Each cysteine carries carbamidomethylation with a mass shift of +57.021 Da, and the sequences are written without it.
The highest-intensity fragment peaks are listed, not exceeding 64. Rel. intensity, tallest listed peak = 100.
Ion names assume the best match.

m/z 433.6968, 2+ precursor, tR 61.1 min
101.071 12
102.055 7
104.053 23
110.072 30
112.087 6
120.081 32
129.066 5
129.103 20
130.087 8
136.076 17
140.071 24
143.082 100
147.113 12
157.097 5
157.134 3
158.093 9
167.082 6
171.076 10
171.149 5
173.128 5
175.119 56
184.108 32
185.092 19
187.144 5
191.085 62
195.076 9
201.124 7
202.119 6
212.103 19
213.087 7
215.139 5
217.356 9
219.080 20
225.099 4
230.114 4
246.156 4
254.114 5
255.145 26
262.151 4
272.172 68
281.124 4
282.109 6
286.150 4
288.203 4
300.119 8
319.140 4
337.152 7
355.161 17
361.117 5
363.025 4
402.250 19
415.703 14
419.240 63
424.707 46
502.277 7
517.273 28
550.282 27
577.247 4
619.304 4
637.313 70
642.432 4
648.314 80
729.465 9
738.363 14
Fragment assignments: {"y(1)": 175.119, "y(2)": 288.203, "y(3)": 402.250, "y(4)": 517.273, "y(5)": 648.314, "b(2)": 219.080, "y(1)-NH3": 158.093, "a(2)": 191.085, "int(MDN)": 361.117, "immonium M": 104.053, "immonium R-NH3": 112.087}
Match: SMMDNIR (high)
Modifications: none
Molecular formula: C33H59N11O12S2
Monoisotopic mass: 865.3786 Da
Mass error: +0.5 ppm
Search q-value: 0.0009
Precursor neutral mass: 865.379 Da
Looks chimeric with: QTSMFPR [z=2] - b(2) 230.114, y(2) 272.172, y(3) 419.240, y(4) 550.282, y(5) 637.313, y(6) 738.363

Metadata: The sample originates from Homo sapiens. Sample conditions: material: brain tissue; clinical group: control. The proteins had been digested by trypsin. These are HCD spectra acquired on Q Exactive HF.